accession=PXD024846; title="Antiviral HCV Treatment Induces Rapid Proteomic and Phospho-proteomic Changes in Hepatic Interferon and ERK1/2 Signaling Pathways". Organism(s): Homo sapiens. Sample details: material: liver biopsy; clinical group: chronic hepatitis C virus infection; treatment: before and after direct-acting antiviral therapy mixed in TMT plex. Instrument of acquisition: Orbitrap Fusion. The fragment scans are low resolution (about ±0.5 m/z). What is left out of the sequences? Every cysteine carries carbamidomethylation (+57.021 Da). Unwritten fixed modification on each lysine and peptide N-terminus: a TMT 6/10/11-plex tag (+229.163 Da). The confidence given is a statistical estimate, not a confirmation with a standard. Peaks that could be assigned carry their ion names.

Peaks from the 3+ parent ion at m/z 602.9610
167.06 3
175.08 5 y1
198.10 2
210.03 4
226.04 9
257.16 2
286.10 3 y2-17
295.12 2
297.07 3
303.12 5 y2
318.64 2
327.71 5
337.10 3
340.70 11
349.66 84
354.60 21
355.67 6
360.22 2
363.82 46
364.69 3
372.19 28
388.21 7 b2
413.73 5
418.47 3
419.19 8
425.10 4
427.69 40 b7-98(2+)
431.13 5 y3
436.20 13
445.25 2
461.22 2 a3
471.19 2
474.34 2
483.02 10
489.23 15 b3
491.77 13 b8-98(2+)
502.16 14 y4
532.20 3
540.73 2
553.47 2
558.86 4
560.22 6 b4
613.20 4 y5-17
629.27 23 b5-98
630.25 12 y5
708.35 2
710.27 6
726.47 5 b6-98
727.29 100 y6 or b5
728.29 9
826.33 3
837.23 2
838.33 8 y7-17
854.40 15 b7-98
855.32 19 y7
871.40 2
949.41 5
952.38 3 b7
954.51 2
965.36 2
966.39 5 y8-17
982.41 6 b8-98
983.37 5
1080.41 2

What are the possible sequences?
SATAS(ph)PQQPQAQQR (0.98)

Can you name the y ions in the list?
y1, y2, y3, y4, y5 and y7.

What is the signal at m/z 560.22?
m/z 560.22 is b4: the first 4 residues (SATA), charge 1+.